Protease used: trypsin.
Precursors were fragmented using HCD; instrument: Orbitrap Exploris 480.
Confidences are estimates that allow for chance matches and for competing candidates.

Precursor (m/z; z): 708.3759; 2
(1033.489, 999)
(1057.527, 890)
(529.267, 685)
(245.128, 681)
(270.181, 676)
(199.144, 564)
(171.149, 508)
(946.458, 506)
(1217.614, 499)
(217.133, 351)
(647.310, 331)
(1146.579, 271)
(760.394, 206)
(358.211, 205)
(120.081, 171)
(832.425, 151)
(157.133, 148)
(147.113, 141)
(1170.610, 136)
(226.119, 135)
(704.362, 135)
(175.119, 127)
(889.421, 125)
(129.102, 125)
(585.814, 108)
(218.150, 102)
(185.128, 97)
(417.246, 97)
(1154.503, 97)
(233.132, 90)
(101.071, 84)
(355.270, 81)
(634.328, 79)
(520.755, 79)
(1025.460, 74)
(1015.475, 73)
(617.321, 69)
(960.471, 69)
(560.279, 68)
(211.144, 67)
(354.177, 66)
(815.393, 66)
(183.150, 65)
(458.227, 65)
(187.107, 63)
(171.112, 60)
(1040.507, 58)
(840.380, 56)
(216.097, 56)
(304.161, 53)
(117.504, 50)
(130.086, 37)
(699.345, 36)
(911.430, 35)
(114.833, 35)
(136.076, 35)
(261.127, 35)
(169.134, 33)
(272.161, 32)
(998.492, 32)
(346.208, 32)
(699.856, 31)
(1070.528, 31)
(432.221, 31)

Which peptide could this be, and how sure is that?
VVALSGELSQQER
Chance of being right: 0.99

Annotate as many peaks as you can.
- y1, 175.119
- y2, 304.161
- y3, 432.221
- y4, 560.279
- y5, 647.310
- y6, 760.394
- y8, 946.458
- y9, 1033.489
- y10, 1146.579
- y11, 1217.614
- b2, 199.144
- b3, 270.181
- y9-H2O, 1015.475
- a2, 171.149
- internal AL-CO, 157.133
- internal VA, 171.112
- internal AL, 185.128
- internal SQ, 216.097
- internal ALS, 272.161
- internal ELSQ, 458.227
- Q immonium, 101.071
Likely interfering peptide: FPLPQQSAEAQAK, charge 2, m/z 707.87; its peaks: y1 147.113, y2 218.150, b2 245.128, y3 346.208, b3 358.211, y4 417.246, y6 617.321, y7 704.362, y9 960.471, b9 998.492, y10 1057.527, y11 1170.610